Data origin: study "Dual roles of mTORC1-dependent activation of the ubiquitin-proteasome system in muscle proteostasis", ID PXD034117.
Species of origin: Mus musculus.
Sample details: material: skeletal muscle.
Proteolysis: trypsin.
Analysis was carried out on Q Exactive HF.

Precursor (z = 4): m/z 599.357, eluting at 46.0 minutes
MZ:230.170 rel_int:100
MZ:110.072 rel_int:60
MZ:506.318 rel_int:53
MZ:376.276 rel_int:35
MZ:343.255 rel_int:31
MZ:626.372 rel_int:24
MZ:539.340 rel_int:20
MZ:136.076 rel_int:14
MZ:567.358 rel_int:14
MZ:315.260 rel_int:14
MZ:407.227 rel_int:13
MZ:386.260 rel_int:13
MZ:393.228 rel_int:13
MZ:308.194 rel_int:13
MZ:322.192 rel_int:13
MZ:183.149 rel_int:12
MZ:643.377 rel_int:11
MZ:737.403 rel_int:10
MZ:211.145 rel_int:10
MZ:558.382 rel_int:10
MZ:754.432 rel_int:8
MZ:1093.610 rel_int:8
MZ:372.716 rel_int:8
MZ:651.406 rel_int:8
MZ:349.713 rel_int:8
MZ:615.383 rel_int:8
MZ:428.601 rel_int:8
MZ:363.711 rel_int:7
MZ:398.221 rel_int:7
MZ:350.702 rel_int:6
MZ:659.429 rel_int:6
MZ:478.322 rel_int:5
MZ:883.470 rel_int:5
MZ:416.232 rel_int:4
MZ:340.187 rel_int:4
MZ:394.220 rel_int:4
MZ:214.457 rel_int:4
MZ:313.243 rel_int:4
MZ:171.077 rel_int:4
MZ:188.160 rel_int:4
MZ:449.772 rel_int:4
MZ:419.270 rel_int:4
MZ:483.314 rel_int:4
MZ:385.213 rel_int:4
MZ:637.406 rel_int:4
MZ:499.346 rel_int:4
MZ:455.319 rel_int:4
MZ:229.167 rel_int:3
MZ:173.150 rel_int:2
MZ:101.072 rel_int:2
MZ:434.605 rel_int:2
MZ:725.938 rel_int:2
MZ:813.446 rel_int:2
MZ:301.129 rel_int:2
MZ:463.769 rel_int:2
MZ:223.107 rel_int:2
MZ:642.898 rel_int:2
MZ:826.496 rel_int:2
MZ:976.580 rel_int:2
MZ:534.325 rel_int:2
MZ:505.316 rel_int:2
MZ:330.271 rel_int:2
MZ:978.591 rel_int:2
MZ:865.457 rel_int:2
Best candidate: (tmt)-IYHTSIK(tmt)PLEQSYK(tmt)
P(correct): 0.99
Close rivals: none close
PTMs: a TMT 6/10/11-plex tag on the N-terminus, a TMT 6/10/11-plex tag on K7 and a TMT 6/10/11-plex tag on K14; Molecular formula: C103[13C]12H183N22[15N]3O29; Calculated mass: 2393.3927 Da; Bonds covered: 12 of 13; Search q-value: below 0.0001; Protein: Sarcalumenin (Srl, Q7TQ48); Taxon: Mus musculus; Measured neutral mass: 2393.399 Da; Residues whose order the peaks leave open: P8-L9
Peak labels: 376.28 is y1; 539.34 is y2; 626.37 is y3; 754.43 is y4; 883.47 is y5; 1093.61 is y7; 725.94 is y8^2+; 343.26 is b1; 506.32 is b2; 643.38 is b3; 322.19 is b3^2+; 372.72 is b4^2+; 416.23 is b5^2+; 651.41 is b7^2+; 434.61 is b7^3+; 737.40 is y4-NH3; 865.46 is y5-H2O; 363.71 is b4-H2O^2+; 813.45 is b5-H2O; 407.23 is b5-H2O^2+; 463.77 is b6-H2O^2+; 315.26 is a1; 478.32 is a2; 615.38 is a3; 183.15 is int. PL-CO; 211.15 is int. PL; 301.13 is int. YH; 340.19 is int. PLE; 455.32 is int. K(tmt)P; 558.38 is int. SIK(tmt); 659.43 is int. TSIK(tmt); 101.07 is imm Q; 110.07 is imm H; 136.08 is imm Y; 230.17 is intact tag